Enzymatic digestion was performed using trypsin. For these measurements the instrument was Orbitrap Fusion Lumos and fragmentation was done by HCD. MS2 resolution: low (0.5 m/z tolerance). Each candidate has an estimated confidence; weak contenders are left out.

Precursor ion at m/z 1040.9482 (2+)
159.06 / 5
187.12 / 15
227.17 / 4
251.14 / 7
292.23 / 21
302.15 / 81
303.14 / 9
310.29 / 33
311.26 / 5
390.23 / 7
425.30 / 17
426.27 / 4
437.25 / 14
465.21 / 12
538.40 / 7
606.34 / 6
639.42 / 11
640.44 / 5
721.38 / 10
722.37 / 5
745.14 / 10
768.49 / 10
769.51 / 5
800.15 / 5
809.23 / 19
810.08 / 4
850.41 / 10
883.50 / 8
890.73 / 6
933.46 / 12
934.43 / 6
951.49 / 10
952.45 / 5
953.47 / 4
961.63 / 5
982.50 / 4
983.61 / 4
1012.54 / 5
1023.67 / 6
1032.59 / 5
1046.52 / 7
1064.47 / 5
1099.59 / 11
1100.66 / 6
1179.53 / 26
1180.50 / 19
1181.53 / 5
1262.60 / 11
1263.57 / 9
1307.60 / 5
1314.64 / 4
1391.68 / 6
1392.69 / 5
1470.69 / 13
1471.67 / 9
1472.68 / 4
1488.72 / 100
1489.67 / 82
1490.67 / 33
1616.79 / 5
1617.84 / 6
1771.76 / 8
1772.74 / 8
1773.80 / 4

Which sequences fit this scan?
#1 DADYKPEYSEDETIDYK (prob. 99%)

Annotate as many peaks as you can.
159.06: a2; 187.12: b2; 292.23: y2-H2O; 302.15: b3; 310.29: y2; 425.30: y3; 426.27: y3 isotope; 437.25: a4; 465.21: b4; 538.40: y4; 639.42: y5; 640.44: y5 isotope; 745.14: y12++; 768.49: y6; 769.51: y6 isotope; 809.23: y13++; 883.50: y7; 890.73: y14++; 982.50: b8; 1012.54: y8; 1099.59: y9; 1100.66: y9 isotope; 1262.60: y10; 1263.57: y10 isotope; 1391.68: y11; 1392.69: y11 isotope; 1470.69: y12-H2O; 1488.72: y12; 1489.67: y12 isotope; 1616.79: y13; 1617.84: y13 isotope; 1771.76: b15; 1772.74: b15 isotope

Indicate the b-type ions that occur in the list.
b2, b3, b4, b8 and b15.

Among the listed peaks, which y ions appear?
y2, y3, y4, y5, y6, y7, y8, y9, y10, y11, y12, y13 and y14.

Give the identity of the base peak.
The ion observed at m/z 1488.72 is y12. It represents the last 12 residues (PEYSEDETIDYK), charge 1+.